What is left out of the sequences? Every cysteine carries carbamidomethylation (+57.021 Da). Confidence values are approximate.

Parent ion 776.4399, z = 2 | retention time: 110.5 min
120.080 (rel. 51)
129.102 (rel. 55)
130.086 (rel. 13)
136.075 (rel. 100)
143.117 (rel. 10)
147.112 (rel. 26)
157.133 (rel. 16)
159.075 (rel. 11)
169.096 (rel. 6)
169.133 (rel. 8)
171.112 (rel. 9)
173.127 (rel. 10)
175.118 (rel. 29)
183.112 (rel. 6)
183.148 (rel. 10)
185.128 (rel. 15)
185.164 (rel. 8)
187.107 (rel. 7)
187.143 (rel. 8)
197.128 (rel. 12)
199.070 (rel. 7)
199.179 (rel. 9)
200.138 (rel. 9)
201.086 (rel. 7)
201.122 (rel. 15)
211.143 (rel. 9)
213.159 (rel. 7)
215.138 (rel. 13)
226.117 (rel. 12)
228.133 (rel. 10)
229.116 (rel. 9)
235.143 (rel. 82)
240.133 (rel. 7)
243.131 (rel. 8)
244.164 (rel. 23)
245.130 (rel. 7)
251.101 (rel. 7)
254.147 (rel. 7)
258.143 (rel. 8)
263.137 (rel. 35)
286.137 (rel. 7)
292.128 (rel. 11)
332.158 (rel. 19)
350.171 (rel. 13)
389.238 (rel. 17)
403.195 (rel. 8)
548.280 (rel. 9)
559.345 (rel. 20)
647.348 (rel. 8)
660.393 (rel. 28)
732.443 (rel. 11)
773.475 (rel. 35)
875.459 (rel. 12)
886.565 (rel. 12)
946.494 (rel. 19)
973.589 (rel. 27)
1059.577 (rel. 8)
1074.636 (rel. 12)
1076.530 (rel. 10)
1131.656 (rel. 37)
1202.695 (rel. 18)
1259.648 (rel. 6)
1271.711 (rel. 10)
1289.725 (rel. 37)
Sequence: VYSAGTSILTGILEK, highly likely, 90%
Modified residues: none | Theoretical neutral mass: 1550.8556 Da | Error: +6.2 ppm | Backbone bonds with an ion: 11 of 14 | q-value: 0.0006 | Precursor neutral mass: 1550.865 Da
Annotated peaks: y1-H2O+ = 129.102, y1-NH3+ = 130.086, Y immonium = 136.075, internal GI-CO = 143.117, y1+ = 147.112, internal SA = 159.075, internal GI = 171.112, internal SI-CO = 173.127, internal SI-H2O = 183.112, internal LT-CO = 187.143, internal LT-H2O = 197.128, internal SI = 201.122, internal LT = 215.138, a2+ = 235.143, internal LE = 243.131, b2-H2O+ = 245.130, internal YS = 251.101, y2-H2O+ = 258.143, b2+ = 263.137, b3-H2O+ = 332.158, b3+ = 350.171, y3+ = 389.238, b4-H2O+ = 403.195, y5+ = 559.345, y6+ = 660.393, y7+ = 773.475, y8+ = 886.565, y9+ = 973.589, y10+ = 1074.636, y11+ = 1131.656, y12+ = 1202.695, y13-H2O+ = 1271.711, y13+ = 1289.725

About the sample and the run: For digestion, trypsin was used. Acquisition: HCD on Q Exactive Plus.